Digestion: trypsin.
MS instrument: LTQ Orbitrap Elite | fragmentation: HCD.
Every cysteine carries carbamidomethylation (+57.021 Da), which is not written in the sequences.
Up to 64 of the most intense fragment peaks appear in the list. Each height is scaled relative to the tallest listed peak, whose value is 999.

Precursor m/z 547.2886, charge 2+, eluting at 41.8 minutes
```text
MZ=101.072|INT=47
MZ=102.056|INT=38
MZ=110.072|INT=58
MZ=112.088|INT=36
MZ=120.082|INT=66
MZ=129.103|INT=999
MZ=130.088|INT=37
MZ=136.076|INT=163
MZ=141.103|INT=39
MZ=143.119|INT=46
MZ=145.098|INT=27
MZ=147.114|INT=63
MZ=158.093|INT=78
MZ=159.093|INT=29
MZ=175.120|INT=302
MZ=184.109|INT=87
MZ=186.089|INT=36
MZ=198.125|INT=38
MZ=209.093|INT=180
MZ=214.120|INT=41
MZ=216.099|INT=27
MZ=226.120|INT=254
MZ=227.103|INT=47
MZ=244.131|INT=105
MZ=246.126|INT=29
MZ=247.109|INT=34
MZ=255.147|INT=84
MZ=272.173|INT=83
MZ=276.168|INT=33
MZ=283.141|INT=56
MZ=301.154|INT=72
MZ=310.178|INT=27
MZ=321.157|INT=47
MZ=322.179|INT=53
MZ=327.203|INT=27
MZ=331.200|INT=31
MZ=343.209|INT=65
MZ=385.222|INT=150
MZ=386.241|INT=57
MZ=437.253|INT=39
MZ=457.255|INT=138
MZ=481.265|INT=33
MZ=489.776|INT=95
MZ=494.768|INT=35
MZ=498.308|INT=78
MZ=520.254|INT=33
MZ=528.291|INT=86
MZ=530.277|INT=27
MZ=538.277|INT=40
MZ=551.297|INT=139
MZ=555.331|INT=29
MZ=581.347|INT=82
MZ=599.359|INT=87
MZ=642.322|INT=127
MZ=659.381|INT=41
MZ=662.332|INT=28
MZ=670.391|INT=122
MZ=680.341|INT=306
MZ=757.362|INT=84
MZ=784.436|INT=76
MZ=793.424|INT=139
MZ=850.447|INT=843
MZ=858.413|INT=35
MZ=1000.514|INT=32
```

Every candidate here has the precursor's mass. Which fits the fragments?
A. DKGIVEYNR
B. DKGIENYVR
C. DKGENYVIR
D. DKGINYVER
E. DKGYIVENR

Answer: B (DKGIENYVR).

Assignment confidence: 99%
Fragment assignments:
ion	m/z
y1 +R	175.12
y3 +YV	437.25
y4 +N	551.30
y5 +E	680.34
y6 +I	793.42
y7 +G	850.45
y8++ +K	489.78
b2 +DK	244.13
b3 +G	301.15
y1-NH3	158.09
y5-H2O	662.33
y8-NH3++	481.27
b2-H2O	226.12
b2-NH3	227.10
b3-H2O	283.14
Imm-E	102.06
Imm-R-NH3	112.09
Imm-Y	136.08